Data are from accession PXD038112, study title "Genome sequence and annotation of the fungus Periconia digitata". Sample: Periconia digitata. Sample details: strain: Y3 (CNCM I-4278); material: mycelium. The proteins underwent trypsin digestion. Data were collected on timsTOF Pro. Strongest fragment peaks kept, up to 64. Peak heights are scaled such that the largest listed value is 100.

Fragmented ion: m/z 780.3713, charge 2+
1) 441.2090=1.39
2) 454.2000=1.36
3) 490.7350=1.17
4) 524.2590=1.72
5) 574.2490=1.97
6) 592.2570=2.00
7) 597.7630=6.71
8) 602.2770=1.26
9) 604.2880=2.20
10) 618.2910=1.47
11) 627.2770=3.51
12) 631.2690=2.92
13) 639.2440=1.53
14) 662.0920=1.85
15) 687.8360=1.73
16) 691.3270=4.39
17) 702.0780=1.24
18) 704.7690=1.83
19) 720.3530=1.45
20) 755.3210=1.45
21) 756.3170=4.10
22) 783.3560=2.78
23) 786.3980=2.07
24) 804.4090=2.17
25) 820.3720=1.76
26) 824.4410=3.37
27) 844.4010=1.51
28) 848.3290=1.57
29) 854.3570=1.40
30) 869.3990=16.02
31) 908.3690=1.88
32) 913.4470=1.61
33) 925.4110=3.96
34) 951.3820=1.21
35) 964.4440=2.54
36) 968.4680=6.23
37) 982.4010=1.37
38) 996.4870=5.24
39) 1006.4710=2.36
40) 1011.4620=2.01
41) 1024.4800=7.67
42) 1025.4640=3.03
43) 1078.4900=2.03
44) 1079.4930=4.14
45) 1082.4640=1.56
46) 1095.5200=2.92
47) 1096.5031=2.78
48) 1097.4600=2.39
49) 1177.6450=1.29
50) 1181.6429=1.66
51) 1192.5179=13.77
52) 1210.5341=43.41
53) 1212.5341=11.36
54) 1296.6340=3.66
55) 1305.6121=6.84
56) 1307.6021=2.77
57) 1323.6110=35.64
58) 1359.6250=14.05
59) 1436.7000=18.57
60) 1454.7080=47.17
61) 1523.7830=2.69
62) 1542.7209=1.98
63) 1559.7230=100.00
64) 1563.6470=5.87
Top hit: SIFDEVLEADEHR (prob. 99%)
Matched intensity: 37% | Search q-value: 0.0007 | Protein match: Vacuolar calcium ion transporter (PDIGIT_LOCUS9241, A0A9W4UIW1) | Protein positions: 256-268 | Precursor neutral mass: 1558.728 Da | Specificity: one end was not made by the enzyme
Fragment assignments:
441.2090: y3
627.2770: y5
756.3170: y6
869.3990: y7
968.4680: y8
1212.5341: y10
592.2570: b5
691.3270: b6
804.4090: b7
1079.4930: y9-H2O
597.7630: y10-H2O(2+)
574.2490: b5-H2O
786.3980: b7-H2O
1559.7230: prec